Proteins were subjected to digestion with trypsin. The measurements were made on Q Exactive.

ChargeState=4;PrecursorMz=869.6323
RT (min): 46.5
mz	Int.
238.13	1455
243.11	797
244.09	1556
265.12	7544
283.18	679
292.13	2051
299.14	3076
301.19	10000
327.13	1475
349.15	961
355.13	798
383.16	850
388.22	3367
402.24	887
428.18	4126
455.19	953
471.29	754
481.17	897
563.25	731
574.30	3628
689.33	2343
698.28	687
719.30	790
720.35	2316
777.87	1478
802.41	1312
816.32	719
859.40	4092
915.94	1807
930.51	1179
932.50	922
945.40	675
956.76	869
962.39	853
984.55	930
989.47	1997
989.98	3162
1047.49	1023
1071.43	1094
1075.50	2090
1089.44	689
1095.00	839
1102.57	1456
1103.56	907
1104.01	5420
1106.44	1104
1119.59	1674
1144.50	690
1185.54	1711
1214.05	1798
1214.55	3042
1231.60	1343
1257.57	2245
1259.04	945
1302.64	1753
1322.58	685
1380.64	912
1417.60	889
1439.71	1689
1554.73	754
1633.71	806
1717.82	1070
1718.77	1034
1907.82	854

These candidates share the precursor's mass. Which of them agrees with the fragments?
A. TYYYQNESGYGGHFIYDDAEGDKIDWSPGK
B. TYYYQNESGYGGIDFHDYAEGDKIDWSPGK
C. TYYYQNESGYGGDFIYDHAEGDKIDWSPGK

(C)
Count the b and y ions that match: 19 for A, 20 for B and 25 for C.

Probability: 0.99
Matched peaks: 301.19: y3+ +PGK, 388.22: y4+ +S, 574.30: y5+ +W, 689.33: y6+ +D, 802.41: y7+ +I, 930.51: y8+ +K, 1231.60: y11+ +EGD, 1302.64: y12+ +A, 1439.71: y13+ +H, 720.35: y13++, 1554.73: y14+ +D, 777.87: y14++, 859.40: y15++ +Y, 915.94: y16++ +I, 989.47: y17++ +F, 1075.50: y19++ +GD, 1104.01: y20++ +G, 1185.54: y21++ +Y, 1214.05: y22++ +G, 1257.57: y23++ +S, 265.12: b2+ +TY, 428.18: b3+ +Y, 719.30: b5+ +YQ, 962.39: b7+ +NE, 1106.44: b9+ +SG, 283.18: y3-H2O+, 1095.00: y20-H2O++, 816.32: b6-NH3+, 243.11: internal QN, 244.09: internal NE, 292.13: internal YQ, 299.14: internal YY-CO, 327.13: internal YY, 455.19: internal YYQ, 989.98: y17++ isotope, 1214.55: y22++ isotope